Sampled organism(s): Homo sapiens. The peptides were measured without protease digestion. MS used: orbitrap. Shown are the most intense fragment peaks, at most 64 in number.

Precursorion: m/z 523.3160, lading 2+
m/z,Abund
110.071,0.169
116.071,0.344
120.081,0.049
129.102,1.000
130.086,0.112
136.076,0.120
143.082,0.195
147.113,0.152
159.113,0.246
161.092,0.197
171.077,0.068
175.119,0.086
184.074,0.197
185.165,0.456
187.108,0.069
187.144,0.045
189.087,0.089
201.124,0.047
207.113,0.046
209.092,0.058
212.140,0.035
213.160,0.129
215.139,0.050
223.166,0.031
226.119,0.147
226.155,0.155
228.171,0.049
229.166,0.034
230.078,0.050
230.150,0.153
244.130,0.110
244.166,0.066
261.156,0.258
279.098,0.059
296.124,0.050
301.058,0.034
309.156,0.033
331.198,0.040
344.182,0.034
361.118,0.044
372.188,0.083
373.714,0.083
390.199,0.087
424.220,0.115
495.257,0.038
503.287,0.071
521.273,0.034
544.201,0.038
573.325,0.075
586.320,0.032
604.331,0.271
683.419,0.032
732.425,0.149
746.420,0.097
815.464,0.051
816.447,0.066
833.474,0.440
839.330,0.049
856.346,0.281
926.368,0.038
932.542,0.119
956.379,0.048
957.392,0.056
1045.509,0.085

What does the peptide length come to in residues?
9 residues long.

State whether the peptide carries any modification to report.
None to report.

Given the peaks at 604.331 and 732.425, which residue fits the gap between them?
Delta = 128.094; match: lysine (K) (residue mass 128.095).

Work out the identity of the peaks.
  147.113 y1
  261.156 y2
  390.199 y3
  503.287 y4
  604.331 y5
  732.425 y6
  833.474 y7
  932.542 y8
  213.160 b2
  129.102 y1-H2O
  130.086 y1-NH3
  244.130 y2-NH3
  372.188 y3-H2O
  586.320 y5-H2O
  815.464 y7-H2O
  816.447 y7-NH3
  185.165 a2
  331.198 int. TKT
  344.182 int. TIE

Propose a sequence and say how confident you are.
  IVTKTIENK (confidence 99%)

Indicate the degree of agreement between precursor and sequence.
Since the calculated m/z is 523.3162, the error works out to -0.4 ppm.

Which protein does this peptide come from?
U5 small nuclear ribonucleoprotein 200 kDa helicase (SNRNP200, O75643), residues 1740 to 1748.